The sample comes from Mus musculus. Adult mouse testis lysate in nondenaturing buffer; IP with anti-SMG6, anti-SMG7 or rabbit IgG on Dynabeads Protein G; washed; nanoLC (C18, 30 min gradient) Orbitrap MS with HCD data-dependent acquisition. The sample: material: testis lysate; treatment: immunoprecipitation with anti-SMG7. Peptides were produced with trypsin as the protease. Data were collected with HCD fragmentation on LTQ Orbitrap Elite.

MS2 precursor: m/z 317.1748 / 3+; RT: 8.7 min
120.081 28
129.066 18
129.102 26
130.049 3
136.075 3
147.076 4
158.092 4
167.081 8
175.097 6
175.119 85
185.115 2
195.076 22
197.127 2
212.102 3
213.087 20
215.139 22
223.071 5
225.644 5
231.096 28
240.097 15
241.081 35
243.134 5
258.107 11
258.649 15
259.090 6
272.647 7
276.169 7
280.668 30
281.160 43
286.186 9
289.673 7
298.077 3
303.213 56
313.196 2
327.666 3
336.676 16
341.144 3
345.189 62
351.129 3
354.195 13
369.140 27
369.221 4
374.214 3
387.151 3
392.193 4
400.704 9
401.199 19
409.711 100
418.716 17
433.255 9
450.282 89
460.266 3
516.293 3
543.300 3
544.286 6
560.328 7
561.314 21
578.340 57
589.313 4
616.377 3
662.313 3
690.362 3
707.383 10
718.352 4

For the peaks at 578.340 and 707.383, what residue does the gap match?
The separation is 129.043, consistent with glutamate (E) at residue mass 129.043.

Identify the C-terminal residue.
Residue: arginine (R).

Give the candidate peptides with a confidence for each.
LEEQFKR - 0.99

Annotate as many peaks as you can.
409.711: y6-H2O(2+)
450.282: y3
175.119: y1
345.189: y5-H2O(2+)
578.340: y4
303.213: y2
281.160: y4-NH3(2+)
241.081: int. EE-H2O
120.081: imm. F
231.096: int. EE-CO
369.140: int. EEQ-H2O
215.139: a2
561.314: y4-NH3
418.716: y6(2+)
240.097: int. EQ-H2O
354.195: y5(2+)
258.107: int. EQ
707.383: y5
286.186: y2-NH3
433.255: y3-NH3
276.169: int. FK
560.328: y4-H2O
289.673: y4(2+)
259.090: int. EE
225.644: y3(2+)
243.134: b2
158.092: y1-NH3
387.151: int. EEQ
690.362: y5-NH3

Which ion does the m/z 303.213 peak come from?
At m/z 303.213 the ion is y2, which denotes the last 2 residues (KR), charge 1+.

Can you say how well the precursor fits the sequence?
From the calculated m/z, 317.1749, an error of -0.3 ppm follows.

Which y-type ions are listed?
y1, y2, y3, y4, y5 and y6.